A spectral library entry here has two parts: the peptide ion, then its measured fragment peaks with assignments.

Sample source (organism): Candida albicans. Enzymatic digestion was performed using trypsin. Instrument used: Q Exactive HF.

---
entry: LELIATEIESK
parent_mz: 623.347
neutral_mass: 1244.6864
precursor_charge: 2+
mz: [120.08, 129.10, 130.07, 133.06, 136.08, 147.11, 157.13, 159.09, 171.11, 174.16, 175.12, 183.15, 185.13, 187.14, 199.18, 210.03, 211.14, 215.14, 218.15, 227.17, 234.14, 243.13, 268.16, 272.17, 345.18, 356.22, 363.19, 367.14, 409.23, 412.19, 414.20, 415.22, 427.25, 441.31, 472.88, 476.27, 484.74, 509.13, 523.25, 535.22, 540.29, 542.29, 546.29, 547.77, 588.31, 605.32, 670.36, 670.83, 706.36, 706.85, 752.36, 759.39, 774.40, 777.40, 811.41, 827.40, 832.47, 865.44, 890.48, 961.51, 968.48, 1003.56, 1019.53, 1132.61]
i: [119, 417, 122, 88, 267, 59, 71, 153, 62, 385, 77, 68, 61, 252, 200, 45, 47, 581, 59, 101, 77, 1000, 54, 120, 71, 412, 89, 56, 69, 174, 148, 61, 58, 55, 75, 107, 47, 51, 49, 46, 155, 177, 60, 47, 49, 74, 48, 50, 321, 67, 45, 53, 70, 881, 63, 102, 68, 50, 406, 54, 52, 510, 47, 94]
label: [null, "y1-H2O+", null, null, null, "y1+", "int(IA-CO)", null, null, null, null, null, "int(IA)", null, "int(LI-CO)", null, null, "a2+", null, "int(LI)", "y2+", "b2+", null, null, "y3-H2O+", "b3+", "y3+", null, null, null, null, "int(IATE)", "int(ELIA)", null, null, "y4+", null, null, null, null, null, null, null, null, null, "y5+", null, null, "y6+", null, null, "y7-H2O+", null, "y7+", null, null, null, null, "y8+", null, null, "y9+", null, "y10+"]
Probability: 99%

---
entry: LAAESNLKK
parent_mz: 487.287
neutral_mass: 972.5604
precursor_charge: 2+
mz: [129.10, 130.09, 143.08, 147.11, 156.95, 157.13, 173.09, 185.13, 201.09, 202.08, 208.95, 211.14, 242.19, 256.17, 274.15, 275.21, 279.77, 286.31, 313.11, 315.17, 318.92, 319.33, 331.12, 356.39, 360.84, 365.11, 377.71, 385.21, 388.29, 395.23, 402.16, 403.78, 426.20, 430.74, 447.21, 469.77, 473.20, 478.76, 502.33, 515.24, 568.27, 569.26, 586.28, 589.37, 661.35, 700.40, 718.41, 771.44, 772.42, 789.44, 860.48, 870.46]
i: [89, 28, 28, 57, 11, 410, 46, 401, 52, 15, 35, 16, 39, 78, 12, 64, 11, 12, 15, 26, 12, 14, 19, 11, 15, 11, 12, 13, 43, 197, 40, 11, 19, 181, 11, 16, 17, 16, 23, 53, 16, 13, 43, 244, 18, 33, 214, 42, 26, 1000, 562, 18]
label: ["y1-H2O+", "y1-NH3+", "int(AA)", "y1+", null, "a2+", "int(AE-CO)", "b2+", "int(AE)", "int(SN)", null, null, "int(LK)", "b3+", null, "y2+", null, null, "int(ESN-H2O)", "int(SNL)", null, null, "int(ESN)", null, null, null, null, "b4+", "y3+", "y7++", "int(AESN)", null, null, "y8++", null, null, null, null, "y4+", null, "b6-H2O+", "b6-NH3+", "b6+", "y5+", null, "y6-H2O+", "y6+", "y7-H2O+", "y7-NH3+", "y7+", "y8+", null]
Probability: 99%

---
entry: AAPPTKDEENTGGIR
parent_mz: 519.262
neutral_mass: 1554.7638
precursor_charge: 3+
mz: [129.10, 143.08, 149.04, 167.06, 169.10, 171.11, 175.12, 209.10, 223.06, 225.04, 230.15, 239.09, 243.14, 277.66, 281.05, 299.06, 327.20, 344.98, 345.22, 359.03, 399.19, 402.25, 402.27, 413.27, 415.04, 433.88, 439.55, 442.23, 447.70, 451.23, 454.22, 456.21, 459.27, 459.89, 460.22, 465.90, 466.23, 471.90, 492.73, 497.73, 498.22, 503.29, 506.73, 555.24, 559.77, 601.29, 610.30, 615.29, 617.34, 641.31, 649.82, 650.32, 658.82, 698.84, 707.35, 746.38, 797.37, 875.42, 911.41, 990.45, 1118.54, 1219.59, 1288.10, 1585.38]
i: [48, 60, 49, 155, 24, 16, 49, 18, 20, 18, 20, 57, 17, 15, 42, 737, 19, 92, 52, 100, 50, 250, 19, 59, 172, 27, 60, 18, 35, 15, 33, 29, 16, 16, 101, 264, 319, 1000, 33, 29, 38, 148, 27, 15, 49, 19, 63, 20, 133, 20, 69, 110, 559, 33, 471, 41, 61, 38, 16, 83, 36, 19, 15, 18]
label: [null, "b2+", null, null, null, null, "y1+", null, null, null, null, null, "y5-H2O++", null, null, null, "int(PTK)", null, "y3+", null, null, "y4+", null, null, null, null, "y12+++", "int(PTKD)", null, null, null, null, null, null, null, null, null, "y13+++", null, null, null, "y5+", null, null, "y10++", "y11-H2O++", "y11++", null, "y6+", null, "y12-H2O++", "y12-NH3++", "y12++", "y13-NH3++", "y13++", "y7+", null, "y8+", null, "y9+", "y10+", "y11+", null, null]
Probability: 99%

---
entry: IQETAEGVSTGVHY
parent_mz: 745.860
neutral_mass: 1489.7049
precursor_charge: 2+
mz: [129.05, 129.10, 131.12, 174.16, 201.09, 208.10, 213.09, 214.15, 225.12, 230.11, 241.08, 242.15, 242.18, 258.11, 284.12, 301.13, 302.13, 319.14, 341.14, 342.13, 354.16, 359.15, 367.16, 371.19, 395.15, 397.21, 412.18, 413.16, 418.21, 430.19, 454.23, 472.24, 475.23, 482.24, 525.26, 543.28, 559.23, 576.28, 638.32, 645.30, 654.31, 663.31, 671.30, 680.31, 701.35, 711.37, 728.39, 729.34, 736.85, 762.38, 801.39, 802.39, 819.40, 930.43, 939.45, 948.44, 1019.48, 1050.48, 1068.49, 1102.52, 1120.52, 1231.56, 1249.57, 1360.60]
i: [81, 315, 253, 261, 41, 63, 56, 60, 284, 46, 43, 808, 49, 211, 48, 51, 66, 545, 60, 68, 44, 79, 37, 243, 83, 36, 51, 96, 41, 55, 39, 71, 156, 63, 69, 56, 49, 178, 56, 46, 44, 582, 58, 231, 79, 57, 58, 36, 53, 111, 38, 39, 668, 132, 48, 454, 425, 40, 88, 46, 549, 260, 1000, 104]
label: [null, null, null, null, "int(AE)", null, null, "a2+", "b2-NH3+", "int(QE-CO)", null, "b2+", null, "int(QE)", "int(ETA-H2O)", "y2-H2O+", "int(ETA)", "y2+", "int(QET-H2O)", null, "b3-NH3+", "int(QET)", null, "b3+", null, null, null, null, "y3+", "int(QETA)", "b4-H2O+", "b4+", "y4+", null, "b5-H2O+", "b5+", null, "y5+", null, "y6-H2O+", "b6-H2O+", "y6+", null, "y13-H2O++", "a7+", null, null, "b7+", "p-H2O++", "y7+", "y8-H2O+", "y8-H2O+ iso1", "y8+", "y9-H2O+", null, "y9+", "y10+", null, null, "y11-H2O+", "y11+", "y12-H2O+", "y12+", "y13-NH3+"]
Probability: 99%

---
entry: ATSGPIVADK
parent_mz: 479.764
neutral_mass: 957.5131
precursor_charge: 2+
mz: [127.09, 129.10, 130.09, 136.08, 145.06, 145.10, 147.11, 152.07, 155.08, 161.09, 171.08, 173.09, 175.12, 183.15, 189.09, 211.14, 223.06, 224.10, 228.10, 242.11, 244.13, 262.14, 268.17, 281.12, 299.13, 321.69, 327.20, 333.18, 341.22, 350.21, 355.20, 366.20, 384.72, 403.73, 412.74, 413.23, 420.23, 421.74, 426.23, 426.26, 430.75, 432.25, 436.26, 439.27, 439.75, 439.78, 442.74, 453.24, 454.26, 470.76, 496.28, 503.32, 507.29, 525.31, 545.33, 640.33, 642.38, 699.40, 716.43, 768.42, 786.43, 795.40, 854.47, 887.48]
i: [73, 104, 43, 33, 24, 346, 106, 22, 152, 40, 32, 248, 32, 79, 33, 35, 22, 77, 30, 120, 23, 88, 29, 34, 31, 257, 93, 206, 26, 34, 63, 30, 163, 29, 40, 25, 25, 100, 188, 25, 86, 230, 28, 30, 30, 33, 24, 45, 82, 31, 40, 25, 26, 42, 95, 31, 300, 413, 28, 40, 1000, 23, 36, 55]
label: [null, "y1-H2O+", "y1-NH3+", null, "int(SG)", "a2+", "y1+", null, "b2-H2O+", "int(TS-CO)", "int(TS-H2O)", "b2+", null, "int(PI-CO)", "int(TS)", "int(PI)", null, null, null, "b3-H2O+", "y2-H2O+", "y2+", "int(GPI)", null, "b4-H2O+", "y6++", null, "y3+", null, "y7++", "int(SGPI)", null, "y8-H2O++", null, null, null, null, null, null, null, null, "y4+", null, null, null, null, null, null, null, "p-H2O++", "int(PIVAD)", null, null, null, "y5+", null, "y6+", "y7+", null, "y8-H2O+", "y8+", null, null, "y9+"]
Probability: 99%